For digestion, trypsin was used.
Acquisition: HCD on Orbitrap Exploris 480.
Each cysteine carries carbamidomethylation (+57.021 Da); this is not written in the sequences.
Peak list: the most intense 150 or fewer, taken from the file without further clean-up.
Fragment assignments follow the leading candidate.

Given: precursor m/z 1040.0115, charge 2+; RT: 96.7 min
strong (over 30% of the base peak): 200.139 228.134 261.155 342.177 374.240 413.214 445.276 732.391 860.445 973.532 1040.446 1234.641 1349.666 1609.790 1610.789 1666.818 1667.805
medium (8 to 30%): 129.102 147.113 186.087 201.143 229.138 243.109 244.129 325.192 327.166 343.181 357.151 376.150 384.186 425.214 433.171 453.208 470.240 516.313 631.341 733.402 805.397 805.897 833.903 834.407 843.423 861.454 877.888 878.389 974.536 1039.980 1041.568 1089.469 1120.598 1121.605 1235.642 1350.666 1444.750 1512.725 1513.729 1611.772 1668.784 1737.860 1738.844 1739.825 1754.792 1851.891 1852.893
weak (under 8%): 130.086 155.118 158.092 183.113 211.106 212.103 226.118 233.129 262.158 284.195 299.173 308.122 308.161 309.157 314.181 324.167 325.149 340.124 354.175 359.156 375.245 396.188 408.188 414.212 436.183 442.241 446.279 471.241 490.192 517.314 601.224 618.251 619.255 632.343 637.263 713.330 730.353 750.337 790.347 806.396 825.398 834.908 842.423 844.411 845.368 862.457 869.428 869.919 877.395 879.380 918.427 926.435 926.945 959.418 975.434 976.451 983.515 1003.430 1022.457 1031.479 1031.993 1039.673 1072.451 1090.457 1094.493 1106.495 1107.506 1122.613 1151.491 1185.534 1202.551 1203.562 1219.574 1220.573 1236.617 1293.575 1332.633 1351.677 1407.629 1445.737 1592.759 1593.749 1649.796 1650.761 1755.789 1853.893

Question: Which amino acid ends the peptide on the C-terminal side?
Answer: Lysine [K].

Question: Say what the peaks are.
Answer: y(1)-H2O at 129.102 | y(1)-NH3 at 130.086 | y(1) at 147.113 | internal NA-CO at 158.092 | internal NA at 186.087 | a(2) at 200.139 | a(2) 13C at 201.143 | b(2)-NH3 at 211.106 | internal AGP at 226.118 | b(2) at 228.134 | b(2) 13C at 229.138 | internal NAG at 243.109 | y(2)-NH3 at 244.129 | y(2) at 261.155 | y(2) 13C at 262.158 | internal INA at 299.173 | a(3) at 314.181 | b(3)-H2O at 324.167 | b(3)-NH3 at 325.149 | b(3) at 342.177 | b(3) 13C at 343.181 | internal TDAA at 359.156 | y(3) at 374.240 | y(3) 13C at 375.245 | internal PYD at 376.150 | b(4)-NH3 at 396.188 | b(4) at 413.214 | internal GPYD at 433.171 | a(5) at 442.241 | y(4) at 445.276 | y(4) 13C at 446.279 | b(5)-NH3 at 453.208 | b(5) at 470.240 | b(5) 13C at 471.241 | internal PYDN at 490.192 | y(5) at 516.313 | y(5) 13C at 517.314 | y(6) at 631.341 | y(6) 13C at 632.343 | internal PYDNF at 637.263 | b(7)-NH3 at 713.330 | b(7) at 730.353 | y(7) at 732.391 | y(14)++ at 805.397 | y(14)++ 13C at 805.897 | y(14)++ 13C2 at 806.396 | y(15)-NH3++ at 825.398 | y(15)++ at 833.903 | y(15)++ 13C at 834.407 | y(15)++ 13C2 at 834.908 | y(8)-H2O at 842.423 | y(8)-NH3 at 843.423 | b(8) at 845.368 | y(8) at 860.445 | y(8) 13C at 861.454 | y(8) 13C2 at 862.457 | y(16)++ at 869.428 | y(17)++ at 926.435 | y(17)++ 13C at 926.945 | b(9) at 959.418 | y(9) at 973.532 | y(9) 13C at 974.536 | b(10)-NH3 at 1089.469 | b(10) at 1106.495 | b(10) 13C at 1107.506 | y(10) at 1120.598 | y(10) 13C at 1121.605 | y(10) 13C2 at 1122.613 | b(11)-NH3 at 1202.551 | b(11)-NH3 13C at 1203.562 | b(11) at 1219.574 | b(11) 13C at 1220.573 | y(11) at 1234.641 | y(11) 13C at 1235.642 | y(12)-NH3 at 1332.633 | y(12) at 1349.666 | y(12) 13C at 1350.666 | y(12) 13C2 at 1351.677 | y(13) at 1512.725 | y(13) 13C at 1513.729 | y(14)-NH3 at 1592.759 | y(14) at 1609.790 | y(14) 13C at 1610.789 | y(15)-NH3 at 1649.796 | y(15) at 1666.818 | y(16) at 1737.860 | y(17) at 1851.891 | y(17) 13C at 1852.893 | y(17) 13C2 at 1853.893

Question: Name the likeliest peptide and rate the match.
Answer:
#1 NINAGPYDNFIQTDAAINK (prob. 99%)

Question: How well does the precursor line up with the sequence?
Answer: Since the calculated m/z is 1040.0107, the error works out to +0.8 ppm.

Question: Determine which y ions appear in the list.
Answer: y1, y2, y3, y4, y5, y6, y7, y8, y9, y10, y11, y12, y13, y14, y15, y16 and y17.

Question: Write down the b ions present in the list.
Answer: b2, b3, b4, b5, b7, b8, b9, b10 and b11.

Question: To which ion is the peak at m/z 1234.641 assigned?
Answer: The ion observed at m/z 1234.641 is y(11). It represents the last 11 residues (NFIQTDAAINK), charge 1+.